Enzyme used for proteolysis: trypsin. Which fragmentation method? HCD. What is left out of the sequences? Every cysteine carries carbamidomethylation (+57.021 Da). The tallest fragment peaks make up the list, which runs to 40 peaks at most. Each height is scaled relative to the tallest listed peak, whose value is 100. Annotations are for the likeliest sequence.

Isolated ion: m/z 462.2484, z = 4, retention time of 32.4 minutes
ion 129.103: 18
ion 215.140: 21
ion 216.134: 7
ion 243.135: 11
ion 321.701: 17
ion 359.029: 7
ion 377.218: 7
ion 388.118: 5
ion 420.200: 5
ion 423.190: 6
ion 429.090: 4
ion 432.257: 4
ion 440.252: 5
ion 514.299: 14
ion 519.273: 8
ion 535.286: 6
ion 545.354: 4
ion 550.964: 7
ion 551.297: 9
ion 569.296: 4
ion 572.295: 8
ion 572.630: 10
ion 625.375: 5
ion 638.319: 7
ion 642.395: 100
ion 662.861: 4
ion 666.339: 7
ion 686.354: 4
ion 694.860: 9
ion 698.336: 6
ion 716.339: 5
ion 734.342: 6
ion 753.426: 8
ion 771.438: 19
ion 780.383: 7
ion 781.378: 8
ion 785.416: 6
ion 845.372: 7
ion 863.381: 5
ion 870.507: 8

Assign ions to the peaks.
y3 +REK: 432.257
y5 +PL: 642.395
y5++: 321.701
y6 +E: 771.438
y7 +V: 870.507
y10++ +EEM(+15.99): 638.319
y11++ +I: 694.860
y13+++ +SK: 535.286
b2 +IE: 243.135
y1-H2O: 129.103
y5-NH3: 625.375
y6-H2O: 753.426
y6-H2O++: 377.218
y11-CH4SO++: 662.861
b4-H2O: 440.252
a2: 215.140
internal SK: 216.134

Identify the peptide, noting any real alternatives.
IESKIEEM(+15.99)VEPLREK
Estimated probability: 0.99
Also possible: n/a

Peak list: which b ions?
b2.

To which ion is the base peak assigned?
m/z 642.395 = y5; the last 5 residues (PLREK), charge 1+.